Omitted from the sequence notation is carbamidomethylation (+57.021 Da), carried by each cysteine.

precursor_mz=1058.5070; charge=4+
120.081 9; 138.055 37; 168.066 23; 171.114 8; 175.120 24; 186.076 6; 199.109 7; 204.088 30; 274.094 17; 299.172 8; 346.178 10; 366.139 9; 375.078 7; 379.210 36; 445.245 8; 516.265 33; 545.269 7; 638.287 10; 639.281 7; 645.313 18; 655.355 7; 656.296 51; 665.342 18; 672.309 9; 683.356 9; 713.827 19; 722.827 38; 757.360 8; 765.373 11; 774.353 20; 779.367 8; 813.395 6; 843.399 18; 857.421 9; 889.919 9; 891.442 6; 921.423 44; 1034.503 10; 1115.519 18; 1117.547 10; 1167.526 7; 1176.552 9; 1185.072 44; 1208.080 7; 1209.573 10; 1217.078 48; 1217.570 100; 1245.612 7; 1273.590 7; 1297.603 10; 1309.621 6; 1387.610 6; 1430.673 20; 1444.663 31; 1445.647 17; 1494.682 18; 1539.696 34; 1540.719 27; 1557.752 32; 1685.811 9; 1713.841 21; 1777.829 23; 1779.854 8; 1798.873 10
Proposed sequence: TPFVTHPGYDTGNGIQLPGTSGQQPSVGQQM[Oxidation]IFEEHGFR [0.99]
Modifications: oxidation on M31
Elemental formula: C186H276N52O60S
Calculated mass: 4229.9865 Da
Mass error: +2.9 ppm
Share of listed intensity explained: 71%
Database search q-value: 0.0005
Protein: Fibronectin (FN1, P02751)
Precursor neutral mass: 4229.999 Da
Fragment annotation:
  120.081 Imm-F
  171.114 a2
  175.120 y1
  199.109 b2
  299.172 int. GIQ
  346.178 b3
  379.210 y3
  445.245 b4
  516.265 y4
  645.313 y5
  655.355 a6
  665.342 b6-H2O
  683.356 b6
  713.827 b14-H2O^2
  722.827 b14^2
  774.353 y6
  779.367 b15^2
  843.399 b16^2
  891.442 b17-NH3^2
  921.423 y7
  1034.503 y8
  1115.519 b10
  1117.547 y9-CH4SO
  1185.072 y22-CH4SO^2
  1208.080 y22-H2O^2
  1217.078 y22^2
  1217.570 y22^2 isotope
  1245.612 y10-CH4SO
  1273.590 b12
  1309.621 y10
  1387.610 b13
  1444.663 b14
  1494.682 y12
  1539.696 b15-H2O
  1540.719 b15-NH3
  1557.752 b15
  1685.811 b16
  1713.841 y15-CH4SO
  1777.829 y15
  1798.873 b17

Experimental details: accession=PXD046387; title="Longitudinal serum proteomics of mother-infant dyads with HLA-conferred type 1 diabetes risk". The sample under study is from Homo sapiens. Experimental condition: material: serum; clinical group: HLA-conferred type 1 diabetes risk. For digestion, trypsin was used. Which instrument and fragmentation? Q Exactive HF and HCD.